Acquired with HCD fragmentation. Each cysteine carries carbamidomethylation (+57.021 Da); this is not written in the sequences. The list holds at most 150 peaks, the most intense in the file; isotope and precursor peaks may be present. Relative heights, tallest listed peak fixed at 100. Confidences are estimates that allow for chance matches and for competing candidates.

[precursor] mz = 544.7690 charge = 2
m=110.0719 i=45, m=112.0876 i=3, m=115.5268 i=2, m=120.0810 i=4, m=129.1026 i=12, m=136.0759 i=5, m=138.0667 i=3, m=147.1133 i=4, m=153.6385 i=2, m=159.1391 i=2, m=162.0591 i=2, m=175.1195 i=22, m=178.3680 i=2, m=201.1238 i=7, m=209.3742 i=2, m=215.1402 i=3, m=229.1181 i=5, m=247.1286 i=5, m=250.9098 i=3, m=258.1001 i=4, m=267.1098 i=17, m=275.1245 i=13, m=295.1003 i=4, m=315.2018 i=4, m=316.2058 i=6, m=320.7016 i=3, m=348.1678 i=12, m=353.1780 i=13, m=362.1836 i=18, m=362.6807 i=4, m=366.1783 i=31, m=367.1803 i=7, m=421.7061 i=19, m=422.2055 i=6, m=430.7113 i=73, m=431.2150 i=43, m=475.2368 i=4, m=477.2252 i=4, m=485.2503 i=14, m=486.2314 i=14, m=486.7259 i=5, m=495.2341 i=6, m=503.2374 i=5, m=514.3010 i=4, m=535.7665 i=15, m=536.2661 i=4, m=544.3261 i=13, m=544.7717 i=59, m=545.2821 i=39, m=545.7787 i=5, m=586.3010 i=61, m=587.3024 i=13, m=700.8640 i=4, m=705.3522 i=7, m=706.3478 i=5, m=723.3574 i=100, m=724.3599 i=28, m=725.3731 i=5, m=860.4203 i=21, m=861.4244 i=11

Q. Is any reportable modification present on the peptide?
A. Modified: yes (acetylation on the N-terminus).

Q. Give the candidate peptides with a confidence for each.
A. (+42.01)-VSHHTFYR, probability 0.99

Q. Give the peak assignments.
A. 110.0719 = imm H; 112.0876 = imm R-NH3; 120.0810 = imm F; 136.0759 = imm Y; 175.1195 = y1; 201.1238 = a2; 229.1181 = b2; 247.1286 = internal HH-CO; 275.1245 = internal HH; 348.1678 = b3-H2O; 353.1780 = y5-H2O++; 362.1836 = y5++; 366.1783 = b3; 367.1803 = b3 13C; 421.7061 = y6-H2O++; 422.2055 = y6-H2O++ 13C; 430.7113 = y6++; 431.2150 = y6++ 13C; 485.2503 = y3; 503.2374 = b4; 535.7665 = prec-H2O++; 536.2661 = prec-H2O++ 13C; 544.7717 = prec++; 586.3010 = y4; 587.3024 = y4 13C; 705.3522 = y5-H2O; 723.3574 = y5; 724.3599 = y5 13C; 860.4203 = y6; 861.4244 = y6 13C

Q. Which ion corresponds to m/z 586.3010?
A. The signal at m/z 586.3010 corresponds to y4, namely the last 4 residues (TFYR), charge 1+.

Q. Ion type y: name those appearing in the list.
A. y1, y3, y4, y5 and y6.

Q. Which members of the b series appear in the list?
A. b2, b3 and b4.